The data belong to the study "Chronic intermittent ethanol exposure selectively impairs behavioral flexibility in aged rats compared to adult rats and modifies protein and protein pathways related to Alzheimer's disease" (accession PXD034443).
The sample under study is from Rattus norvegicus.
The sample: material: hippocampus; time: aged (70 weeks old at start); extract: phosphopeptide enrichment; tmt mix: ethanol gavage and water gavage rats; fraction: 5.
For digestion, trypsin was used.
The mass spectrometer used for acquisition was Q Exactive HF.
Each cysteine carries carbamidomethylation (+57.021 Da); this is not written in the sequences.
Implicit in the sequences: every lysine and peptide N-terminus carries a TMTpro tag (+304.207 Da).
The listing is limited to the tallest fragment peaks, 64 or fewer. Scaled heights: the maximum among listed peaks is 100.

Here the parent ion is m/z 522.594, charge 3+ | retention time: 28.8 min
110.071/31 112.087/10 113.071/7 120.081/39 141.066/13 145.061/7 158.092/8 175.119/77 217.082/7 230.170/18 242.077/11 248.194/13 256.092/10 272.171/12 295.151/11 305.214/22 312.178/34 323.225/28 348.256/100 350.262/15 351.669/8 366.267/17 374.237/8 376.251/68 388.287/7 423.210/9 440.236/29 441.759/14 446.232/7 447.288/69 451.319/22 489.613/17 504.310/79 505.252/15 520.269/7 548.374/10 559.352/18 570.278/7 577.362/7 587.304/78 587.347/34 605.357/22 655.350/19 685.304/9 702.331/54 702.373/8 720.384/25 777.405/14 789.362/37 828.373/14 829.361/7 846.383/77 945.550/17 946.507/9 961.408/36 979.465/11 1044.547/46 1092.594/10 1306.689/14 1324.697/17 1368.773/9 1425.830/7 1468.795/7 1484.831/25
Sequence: AAGTDGSDFQHR
Confidence: near certain, 99%
Modifications: only the fixed ones; Molecular formula: C59[13C]7H101N19[15N]2O23; Monoisotopic mass: 1564.7555 Da; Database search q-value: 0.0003; Protein: Protein jagunal homolog 1 (Jagn1, Q4KM64); Position in protein: 9-20; Species: Rattus norvegicus; Precursor neutral mass: 1564.760 Da; Order not shown by the fragments: none
Peak labels:
mz,ion
110.071,imm H
112.087,imm R-17
120.081,imm F
145.061,internal GS
158.092,y1-17
175.119,y1
217.082,internal TD
295.151,y2-17
305.214,tag ion
312.178,y2
348.256,a1
351.669,y5(2+)
376.251,b1
423.210,y3-17
440.236,y3
447.288,b2
504.310,b3
570.278,y4-17
577.362,a4
587.304,y4
587.347,b4-18
605.357,b4
685.304,y5-17
702.331,y5
702.373,b5-18
720.384,b5
777.405,b6
789.362,y6
828.373,y7-18
829.361,y7-17
846.383,y7
961.408,y8
979.465,b8